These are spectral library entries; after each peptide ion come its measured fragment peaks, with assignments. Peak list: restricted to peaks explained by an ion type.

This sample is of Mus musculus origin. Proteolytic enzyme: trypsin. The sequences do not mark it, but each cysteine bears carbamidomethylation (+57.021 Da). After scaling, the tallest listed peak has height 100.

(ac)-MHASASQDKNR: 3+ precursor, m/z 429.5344
101.071 ... 11.35 "imm. Q"
104.053 ... 24.30 "imm. M"
110.072 ... 100.00 "imm. H"
146.063 ... 10.23 "a1"
175.119 ... 37.68 "y1"
289.162 ... 18.44 "y2"
311.117 ... 28.51 "b2"
322.161 ... 7.63 "y5-NH3++"
371.851 ... 45.57 "y10+++"
374.190 ... 13.80 "y6++"
382.154 ... 13.22 "b3"
409.709 ... 9.68 "y7++"
417.257 ... 26.30 "y3"
453.225 ... 23.15 "y8++"
469.183 ... 9.45 "b4"
488.742 ... 21.01 "y9++"
522.212 ... 13.16 "b5-H2O"
532.283 ... 36.14 "y4"
540.223 ... 7.19 "b5"
557.272 ... 10.49 "y10++"
643.318 ... 6.92 "y5-NH3"
660.340 ... 8.84 "y5"
747.372 ... 13.37 "y6"
818.410 ... 7.10 "y7"
905.443 ... 6.44 "y8"
Chance of being right: 99%

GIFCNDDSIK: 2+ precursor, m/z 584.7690
120.081 ... 100.00 "imm. F"
129.102 ... 12.51 "y1-H2O"
130.086 ... 8.08 "y1-NH3"
133.043 ... 4.25 "imm. C(cam)"
143.118 ... 77.10 "a2"
147.113 ... 14.82 "y1"
171.113 ... 15.55 "b2"
173.128 ... 2.17 "internal SI-CO"
183.113 ... 1.73 "internal SI-H2O"
201.123 ... 3.06 "internal SI"
230.078 ... 1.88 "internal ND"
260.197 ... 4.04 "y2"
275.081 ... 1.94 "internal CN"
280.111 ... 4.04 "internal FC-CO"
308.105 ... 10.02 "internal FC"
318.181 ... 2.47 "b3"
347.229 ... 11.69 "y3"
390.107 ... 2.74 "internal CND"
426.182 ... 6.63 "y7++"
432.135 ... 4.07 "internal NDDS"
462.256 ... 8.69 "y4"
499.715 ... 9.89 "y8++"
505.135 ... 3.72 "internal CNDD"
537.178 ... 2.26 "internal FCND"
577.283 ... 7.76 "y5"
674.300 ... 3.42 "y6-NH3"
691.325 ... 39.26 "y6"
833.345 ... 1.91 "y7-H2O"
834.327 ... 7.80 "y7-NH3"
851.355 ... 46.61 "y7"
980.422 ... 2.30 "y8-H2O"
998.424 ... 42.48 "y8"
Chance of being right: 99%

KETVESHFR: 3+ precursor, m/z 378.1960
102.055 ... 12.51 "imm. E"
110.071 ... 100.00 "imm. H"
120.081 ... 25.77 "imm. F"
175.119 ... 26.75 "y1"
230.125 ... 8.43 "y3++"
273.641 ... 12.58 "y4++"
322.187 ... 24.30 "y2"
372.520 ... 12.42 "p-NH3+++"
438.225 ... 9.05 "y7++"
459.245 ... 13.54 "y3"
493.737 ... 9.62 "y8-H2O++"
494.236 ... 16.42 "y8-NH3++"
546.277 ... 24.32 "y4"
657.311 ... 7.70 "b6-NH3"
675.321 ... 37.10 "y5"
774.390 ... 12.39 "y6"
Chance of being right: 99%